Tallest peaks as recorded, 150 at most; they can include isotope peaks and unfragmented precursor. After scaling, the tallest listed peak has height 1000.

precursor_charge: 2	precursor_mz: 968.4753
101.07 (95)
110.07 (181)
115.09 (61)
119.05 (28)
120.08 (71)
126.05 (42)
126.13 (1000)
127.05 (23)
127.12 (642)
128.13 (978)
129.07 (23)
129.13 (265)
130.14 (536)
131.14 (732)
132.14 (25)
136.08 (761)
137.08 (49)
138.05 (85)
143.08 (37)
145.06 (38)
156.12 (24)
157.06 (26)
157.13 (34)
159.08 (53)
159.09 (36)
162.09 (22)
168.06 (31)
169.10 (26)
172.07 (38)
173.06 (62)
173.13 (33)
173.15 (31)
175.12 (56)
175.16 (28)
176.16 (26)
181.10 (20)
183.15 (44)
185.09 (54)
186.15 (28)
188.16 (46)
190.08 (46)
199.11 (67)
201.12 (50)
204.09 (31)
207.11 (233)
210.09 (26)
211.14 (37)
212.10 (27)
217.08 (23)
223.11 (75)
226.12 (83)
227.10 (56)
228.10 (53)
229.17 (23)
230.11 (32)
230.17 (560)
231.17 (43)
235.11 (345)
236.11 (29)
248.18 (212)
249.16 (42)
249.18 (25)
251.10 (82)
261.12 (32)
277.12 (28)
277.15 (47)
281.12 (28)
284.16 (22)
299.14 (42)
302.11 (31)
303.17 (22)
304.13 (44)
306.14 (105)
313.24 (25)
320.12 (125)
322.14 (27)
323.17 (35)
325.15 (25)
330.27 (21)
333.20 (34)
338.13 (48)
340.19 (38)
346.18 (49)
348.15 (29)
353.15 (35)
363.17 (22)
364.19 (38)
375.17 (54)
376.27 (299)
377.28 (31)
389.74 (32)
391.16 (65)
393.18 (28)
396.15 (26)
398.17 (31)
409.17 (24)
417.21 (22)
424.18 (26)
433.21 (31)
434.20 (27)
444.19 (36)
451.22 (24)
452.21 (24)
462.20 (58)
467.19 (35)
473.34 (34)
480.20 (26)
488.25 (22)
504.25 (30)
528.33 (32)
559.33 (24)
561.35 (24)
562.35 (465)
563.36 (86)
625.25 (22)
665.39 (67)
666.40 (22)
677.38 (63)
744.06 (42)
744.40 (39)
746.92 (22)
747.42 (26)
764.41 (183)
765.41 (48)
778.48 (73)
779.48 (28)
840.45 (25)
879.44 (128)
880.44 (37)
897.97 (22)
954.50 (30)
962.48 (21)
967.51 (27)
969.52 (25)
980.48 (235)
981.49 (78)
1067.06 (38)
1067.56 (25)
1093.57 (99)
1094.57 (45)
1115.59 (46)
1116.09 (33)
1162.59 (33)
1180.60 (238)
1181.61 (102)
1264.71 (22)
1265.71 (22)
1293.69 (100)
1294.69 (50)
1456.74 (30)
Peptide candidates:
1. YAASSYLSLTDSDWK(+229.16) [near certain]
Formula: C85[13C]4H131N18[15N]O29
Theoretical neutral mass: 1934.9465 Da
Mass error: -5.4 ppm
Share of listed intensity explained: 74%
Residues the ladder does not order: Y1-A2
Identified fragments: 376.27: y(1)+ +K(+229.16), 562.35: y(2)+ +W, 677.38: y(3)+ +D, 764.41: y(4)+ +S, 879.44: y(5)+ +D, 980.48: y(6)+ +T, 1093.57: y(7)+ +L, 1180.60: y(8)+ +S, 1293.69: y(9)+ +L, 1456.74: y(10)+ +Y, 235.11: b(2)+ +YA, 306.14: b(3)+ +A, 393.18: b(4)+ +S, 480.20: b(5)+ +S, 962.48: y(6)-H2O+, 1162.59: y(8)-H2O+, 375.17: b(4)-H2O+, 462.20: b(5)-H2O+, 625.25: b(6)-H2O+, 207.11: a(2)+, 452.21: a(5)+, 115.09: int. AA-CO, 143.08: int. AA, 159.08: int. AS, 173.13: int. LS-CO, 201.12: int. LS, 212.10: int. AAS-H2O, 217.08: int. TD, 223.11: int. SY-CO, 230.11: int. AAS, 249.16: int. YL-CO, 251.10: int. SY, 277.15: int. YL, 302.11: int. DW, 320.12: int. SSY-H2O, 338.13: int. SSY, 346.18: int. SYL-H2O, 364.19: int. SYL, 409.17: int. ASSY, 451.22: int. SSYL, 136.08: imm Y, 159.09: imm W, 230.17: whole tag, 126.13: reporter, 127.12: reporter, 128.13: reporter, 129.13: reporter, 130.14: reporter, 131.14: reporter, 132.14: reporter isotope, 137.08: imm Y isotope, 231.17: whole tag isotope, 236.11: b(2)+ isotope, 377.28: y(1)+ isotope, 563.36: y(2)+ isotope, 765.41: y(4)+ isotope, 880.44: y(5)+ isotope, 981.49: y(6)+ isotope, 1094.57: y(7)+ isotope, 1181.61: y(8)+ isotope, 1294.69: y(9)+ isotope

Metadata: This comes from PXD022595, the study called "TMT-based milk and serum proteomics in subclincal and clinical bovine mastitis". Source organism: Bos taurus. Sample conditions: material: serum. The proteins underwent trypsin digestion. Acquisition was done on Q Exactive.